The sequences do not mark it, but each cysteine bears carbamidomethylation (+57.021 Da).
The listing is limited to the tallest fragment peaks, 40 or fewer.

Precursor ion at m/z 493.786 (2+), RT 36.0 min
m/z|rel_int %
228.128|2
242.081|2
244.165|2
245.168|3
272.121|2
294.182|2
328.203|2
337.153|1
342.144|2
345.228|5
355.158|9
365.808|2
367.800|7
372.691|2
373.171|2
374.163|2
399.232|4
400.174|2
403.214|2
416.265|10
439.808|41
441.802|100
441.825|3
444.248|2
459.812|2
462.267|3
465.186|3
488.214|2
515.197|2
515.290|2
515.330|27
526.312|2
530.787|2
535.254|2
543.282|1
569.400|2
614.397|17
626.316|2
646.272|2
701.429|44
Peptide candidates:
#1 DGLSVVAGLR - 99%
PTMs: none; Molecular formula: C42H75N13O14; Monoisotopic mass: 985.5556 Da; Matched intensity: 36%; Bonds covered: 5 of 9; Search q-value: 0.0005; Protein: DNA-binding response regulator (BruAb1_0631, Q57EC8); Taxon: Brucella abortus; Neutral mass: 985.557 Da
Assignments: 345.228: y3, 355.158: b4-H2O, 373.171: b4, 399.232: y4-NH3, 416.265: y4, 515.330: y5, 614.397: y6, 701.429: y7

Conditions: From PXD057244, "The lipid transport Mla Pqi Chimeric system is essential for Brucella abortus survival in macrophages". Origin (species): Brucella abortus. Experimental condition: material: cell lysate; extract: Strep-tag affinity pull-down of MpcA (MagStrep XT beads). Protease for the digest: trypsin. Acquired on timsTOF Pro.